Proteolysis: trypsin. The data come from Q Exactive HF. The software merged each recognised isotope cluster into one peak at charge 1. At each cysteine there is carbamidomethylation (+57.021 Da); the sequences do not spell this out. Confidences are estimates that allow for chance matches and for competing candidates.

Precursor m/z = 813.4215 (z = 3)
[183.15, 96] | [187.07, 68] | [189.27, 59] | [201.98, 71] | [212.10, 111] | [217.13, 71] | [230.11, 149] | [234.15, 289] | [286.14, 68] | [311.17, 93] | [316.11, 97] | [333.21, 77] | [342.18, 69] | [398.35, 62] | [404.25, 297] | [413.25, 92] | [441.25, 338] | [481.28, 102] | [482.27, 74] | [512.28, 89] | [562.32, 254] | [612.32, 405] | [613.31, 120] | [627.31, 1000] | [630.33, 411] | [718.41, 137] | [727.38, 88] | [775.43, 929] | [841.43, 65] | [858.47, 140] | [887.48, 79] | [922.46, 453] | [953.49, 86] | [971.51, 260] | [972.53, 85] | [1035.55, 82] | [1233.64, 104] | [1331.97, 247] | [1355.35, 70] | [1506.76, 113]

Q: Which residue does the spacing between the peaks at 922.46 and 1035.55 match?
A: Gap of 113.09 observed, consistent with residue mass 113.08 for leucine or isoleucine (L/I).

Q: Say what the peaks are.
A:
ion	m/z
y(2)	234.15
y(3)	333.21
y(4)	404.25
y(6)	562.32
y(8)	718.41
y(9)	775.43
y(10)	922.46
y(11)	1035.55
b(2)	230.11
b(6)	630.33
b(7)	727.38
b(9)	971.51
y(10)-CH4SO	858.47
y(13)-CH4SO	1233.64
b(2)-H2O	212.10
b(3)-H2O	311.17
b(5)-H2O	481.28
b(5)-NH3	482.27
b(6)-H2O	612.32
b(6)-NH3	613.31
b(9)-H2O	953.49
int AD	187.07
int VAD	286.14
int PPFV	441.25
int PPFVA	512.28
int PPFVAD	627.31

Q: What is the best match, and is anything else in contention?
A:
1) QTVLGMPPFVADFLM[Oxidation]GGVSAAVSK (near certain)

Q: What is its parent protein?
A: ADP/ATP translocase (BJF96_g4084, A0A2J8CXR0), residues 6 to 29.

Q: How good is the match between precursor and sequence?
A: Error +1.7 ppm vs. calculated m/z 813.4201.